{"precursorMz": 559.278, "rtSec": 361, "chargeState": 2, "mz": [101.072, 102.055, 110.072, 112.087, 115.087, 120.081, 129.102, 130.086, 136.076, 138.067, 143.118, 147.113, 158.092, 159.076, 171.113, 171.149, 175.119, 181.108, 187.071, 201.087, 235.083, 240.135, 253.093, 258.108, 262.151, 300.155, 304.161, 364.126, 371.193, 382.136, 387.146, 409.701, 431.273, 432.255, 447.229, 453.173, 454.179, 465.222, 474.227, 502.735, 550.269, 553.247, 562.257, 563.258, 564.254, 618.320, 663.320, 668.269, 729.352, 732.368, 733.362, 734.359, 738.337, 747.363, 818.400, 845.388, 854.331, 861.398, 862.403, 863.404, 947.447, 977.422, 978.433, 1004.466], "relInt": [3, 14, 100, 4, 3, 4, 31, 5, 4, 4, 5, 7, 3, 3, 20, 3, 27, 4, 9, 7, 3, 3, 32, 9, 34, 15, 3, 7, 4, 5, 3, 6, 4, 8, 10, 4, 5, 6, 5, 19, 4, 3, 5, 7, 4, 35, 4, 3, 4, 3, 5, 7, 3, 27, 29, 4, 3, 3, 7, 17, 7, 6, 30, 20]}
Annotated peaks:
- y1, 175.119
- y2, 304.161
- y3, 432.255
- y5, 618.320
- y6, 747.363
- y7, 818.400
- y7^2, 409.701
- y8, 947.447
- y8^2, 474.227
- y9, 1004.466
- y9^2, 502.735
- b2, 171.113
- b3, 300.155
- b4, 371.193
- y1-NH3, 158.092
- y6-H2O, 729.352
- y8-H2O^2, 465.222
- a2, 143.118
- parent-H2O^2, 550.269
- GEA internal, 258.108
- imm(E), 102.055
- imm(R-NH3), 112.087
Assignment: LGEAEGEKER
Estimated probability: 99%
Calculated monoisotopic mass: 1116.5411 Da; Matched intensity: 40%; Bond coverage: 8 of 9; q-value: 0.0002; Source protein: Centrosomal protein of 131 kDa (Cep131, Q62036); Position in protein: 935-944

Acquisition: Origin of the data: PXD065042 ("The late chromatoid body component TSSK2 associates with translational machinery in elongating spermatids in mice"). Species: Mus musculus. Sample conditions: strain: C57BL/6; material: testis lysate; treatment: anti-TSSK2 immunoprecipitation; extract: co-immunoprecipitation on Protein G beads. Peptides were generated by digestion with trypsin. Acquisition: HCD on Q Exactive HF.